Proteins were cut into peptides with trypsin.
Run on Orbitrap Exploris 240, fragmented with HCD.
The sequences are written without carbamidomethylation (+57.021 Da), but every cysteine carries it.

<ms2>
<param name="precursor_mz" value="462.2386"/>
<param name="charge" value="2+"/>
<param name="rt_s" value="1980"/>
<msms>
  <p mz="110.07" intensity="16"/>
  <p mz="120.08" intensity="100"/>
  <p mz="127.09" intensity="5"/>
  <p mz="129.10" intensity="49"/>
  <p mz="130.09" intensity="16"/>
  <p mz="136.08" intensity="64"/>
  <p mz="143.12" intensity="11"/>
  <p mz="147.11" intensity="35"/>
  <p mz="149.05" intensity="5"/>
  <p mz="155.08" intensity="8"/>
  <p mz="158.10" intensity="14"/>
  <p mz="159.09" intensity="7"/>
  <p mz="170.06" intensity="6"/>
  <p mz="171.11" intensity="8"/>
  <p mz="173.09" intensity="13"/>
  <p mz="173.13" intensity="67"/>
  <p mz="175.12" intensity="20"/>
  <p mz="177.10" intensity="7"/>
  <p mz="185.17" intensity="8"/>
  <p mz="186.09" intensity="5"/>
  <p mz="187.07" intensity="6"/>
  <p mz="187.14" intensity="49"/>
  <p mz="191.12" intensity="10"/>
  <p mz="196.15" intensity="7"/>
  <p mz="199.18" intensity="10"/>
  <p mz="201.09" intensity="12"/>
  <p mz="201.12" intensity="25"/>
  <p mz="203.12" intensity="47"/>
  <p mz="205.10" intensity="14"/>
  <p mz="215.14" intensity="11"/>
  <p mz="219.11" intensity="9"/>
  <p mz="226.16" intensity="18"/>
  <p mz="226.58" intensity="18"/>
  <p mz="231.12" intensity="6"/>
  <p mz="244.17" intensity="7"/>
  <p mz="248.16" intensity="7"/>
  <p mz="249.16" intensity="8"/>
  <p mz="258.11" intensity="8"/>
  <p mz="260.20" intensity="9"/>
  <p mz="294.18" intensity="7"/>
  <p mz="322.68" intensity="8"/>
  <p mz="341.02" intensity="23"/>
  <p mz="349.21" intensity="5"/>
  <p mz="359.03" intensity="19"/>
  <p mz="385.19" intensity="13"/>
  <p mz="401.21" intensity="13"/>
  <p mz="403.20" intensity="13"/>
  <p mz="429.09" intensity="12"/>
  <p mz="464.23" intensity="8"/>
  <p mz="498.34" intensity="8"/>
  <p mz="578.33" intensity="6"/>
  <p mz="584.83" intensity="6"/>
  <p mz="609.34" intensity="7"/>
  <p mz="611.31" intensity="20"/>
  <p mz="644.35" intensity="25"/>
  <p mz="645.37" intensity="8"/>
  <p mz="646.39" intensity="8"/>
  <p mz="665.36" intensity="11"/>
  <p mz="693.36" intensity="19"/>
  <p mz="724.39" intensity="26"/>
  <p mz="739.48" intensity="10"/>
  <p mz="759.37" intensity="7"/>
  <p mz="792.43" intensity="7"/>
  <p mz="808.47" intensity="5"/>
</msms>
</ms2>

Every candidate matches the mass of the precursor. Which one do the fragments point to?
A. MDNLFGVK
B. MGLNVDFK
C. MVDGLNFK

The answer is C, MVDGLNFK. Matched b and y ions stand at 2 for A, 3 for B and 6 for C.

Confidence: confident, 98%
Labelled peaks: 147.11 [y1], 294.18 [y2], 578.33 [y5], 693.36 [y6], 792.43 [y7], 231.12 [b2], 129.10 [y1-H2O], 130.09 [y1-NH3], 203.12 [a2], 120.08 [immonium F]